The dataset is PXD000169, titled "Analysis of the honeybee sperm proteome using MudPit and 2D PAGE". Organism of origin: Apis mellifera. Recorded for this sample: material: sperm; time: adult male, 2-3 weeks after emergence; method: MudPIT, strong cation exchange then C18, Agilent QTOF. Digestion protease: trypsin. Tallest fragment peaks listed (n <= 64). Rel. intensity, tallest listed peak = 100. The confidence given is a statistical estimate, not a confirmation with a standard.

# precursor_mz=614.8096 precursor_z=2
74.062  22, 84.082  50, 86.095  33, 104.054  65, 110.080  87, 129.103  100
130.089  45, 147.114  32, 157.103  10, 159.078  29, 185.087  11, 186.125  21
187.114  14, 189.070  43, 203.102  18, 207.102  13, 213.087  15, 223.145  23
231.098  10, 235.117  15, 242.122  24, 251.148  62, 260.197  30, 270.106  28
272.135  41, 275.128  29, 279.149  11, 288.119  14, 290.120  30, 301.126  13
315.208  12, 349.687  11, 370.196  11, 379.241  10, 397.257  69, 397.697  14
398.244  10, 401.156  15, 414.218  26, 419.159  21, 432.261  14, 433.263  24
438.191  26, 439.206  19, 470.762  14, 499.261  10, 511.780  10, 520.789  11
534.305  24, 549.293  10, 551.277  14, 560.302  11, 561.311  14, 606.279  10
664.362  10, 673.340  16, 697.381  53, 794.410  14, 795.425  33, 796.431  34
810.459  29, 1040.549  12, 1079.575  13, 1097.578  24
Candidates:
  MGTEIYHHLK (0.99)
Formula: C55H85N15O15S
Monoisotopic mass: 1227.6070 Da
Cleavages seen: 9 of 9
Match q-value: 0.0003
Species: Apis mellifera
Order not fixed by the main ion series: none
Peaks accounted for:
- 74.062: imm(T)
- 84.082: imm(K-NH3)
- 86.095: imm(L/I)
- 104.054: imm(M)
- 129.103: y1-H2O
- 130.089: y1-NH3
- 147.114: y1
- 189.070: b2
- 260.197: y2
- 270.106: int(GTE-H2O)
- 288.119: int(GTE)
- 290.120: b3
- 379.241: y3-H2O
- 397.257: y3
- 401.156: b4-H2O
- 414.218: int(IYH)
- 419.159: b4
- 438.191: int(YHH)
- 511.780: y8-H2O++
- 520.789: y8++
- 534.305: y4
- 549.293: y9++
- 551.277: int(IYHH)
- 697.381: y5
- 810.459: y6
- 1040.549: y8
- 1079.575: y9-H2O
- 1097.578: y9